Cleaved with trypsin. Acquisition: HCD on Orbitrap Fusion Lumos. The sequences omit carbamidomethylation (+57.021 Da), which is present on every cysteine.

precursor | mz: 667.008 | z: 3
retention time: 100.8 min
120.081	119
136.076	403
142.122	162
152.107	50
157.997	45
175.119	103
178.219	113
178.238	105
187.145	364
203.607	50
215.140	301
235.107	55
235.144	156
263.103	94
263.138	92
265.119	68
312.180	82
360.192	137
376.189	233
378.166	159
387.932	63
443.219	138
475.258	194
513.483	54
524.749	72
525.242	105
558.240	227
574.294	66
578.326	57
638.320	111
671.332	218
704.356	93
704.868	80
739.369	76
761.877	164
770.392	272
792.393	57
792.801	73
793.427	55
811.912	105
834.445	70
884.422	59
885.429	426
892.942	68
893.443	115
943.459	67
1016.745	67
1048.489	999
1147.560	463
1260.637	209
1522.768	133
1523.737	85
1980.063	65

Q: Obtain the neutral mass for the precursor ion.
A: With 1.00728 as the proton mass, (m/z − 1.00728) × 3 = 1998.002 Da.

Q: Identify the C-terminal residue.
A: Arginine, symbol R.

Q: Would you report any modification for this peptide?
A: No, nothing to report.

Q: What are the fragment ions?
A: 175.119 y1 | 312.180 y2 | 443.219 y3 | 558.240 y4 | 671.332 y5 | 770.392 y6 | 885.429 y7 | 1048.489 y8 | 524.749 y8 2+ | 1147.560 y9 | 1260.637 y10 | 704.356 y11 2+ | 761.877 y12 2+ | 892.942 y14 2+ | 943.459 y15 2+ | 215.140 b2 | 739.369 b6 | 884.422 y14-NH3 2+ | 360.192 b3-H2O | 574.294 b5-H2O | 834.445 b7-H2O | 187.145 a2 | 235.107 int DF-CO | 235.144 int YV-CO | 263.103 int DF | 263.138 int YV | 265.119 int TY | 376.189 int DFL | 378.166 int YVD | 475.258 int VDFL | 120.081 F immonium | 136.076 Y immonium | 893.443 y14 2+ isotope

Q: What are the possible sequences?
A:
1. LTYVDFLVYDVLDMHR	very strong, 99%